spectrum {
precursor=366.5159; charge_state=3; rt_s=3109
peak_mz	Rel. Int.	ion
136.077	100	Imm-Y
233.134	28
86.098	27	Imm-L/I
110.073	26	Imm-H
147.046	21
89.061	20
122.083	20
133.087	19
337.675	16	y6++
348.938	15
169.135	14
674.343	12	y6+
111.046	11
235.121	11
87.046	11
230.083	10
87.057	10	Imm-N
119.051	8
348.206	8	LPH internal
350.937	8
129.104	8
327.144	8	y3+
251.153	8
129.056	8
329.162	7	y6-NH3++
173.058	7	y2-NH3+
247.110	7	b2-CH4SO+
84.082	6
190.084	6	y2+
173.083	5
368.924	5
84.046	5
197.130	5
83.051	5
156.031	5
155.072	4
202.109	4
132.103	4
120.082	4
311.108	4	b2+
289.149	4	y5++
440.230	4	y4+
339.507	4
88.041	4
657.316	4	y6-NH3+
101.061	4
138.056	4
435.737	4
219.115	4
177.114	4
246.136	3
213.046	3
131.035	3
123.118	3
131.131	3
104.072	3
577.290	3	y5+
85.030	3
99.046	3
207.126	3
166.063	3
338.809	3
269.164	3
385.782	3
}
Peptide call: YM[+15.9949]LPHLHNG
How sure: near certain
Could also be: n/a
Modified residues: oxidation on M2 | Chemical formula: C49H72N14O13S | Calculated mass: 1096.5124 Da | Share of listed intensity explained: 43% | Bond coverage: 6 of 8 | Protein's organism: Homo sapiens | Precursor neutral mass: 1096.526 Da | Order not fixed by the main ion series: Y1-M2, N8-G9

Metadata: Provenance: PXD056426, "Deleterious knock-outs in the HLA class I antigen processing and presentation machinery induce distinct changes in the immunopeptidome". The sample material stems from Homo sapiens. Recorded for this sample: strain: HAP1; material: cultured cells; extract: HLA class I immunopeptides (W6/32 immunoprecipitation). The peptides were measured without protease digestion. The instrument in this experiment was Q Exactive HF; ions were fragmented by HCD.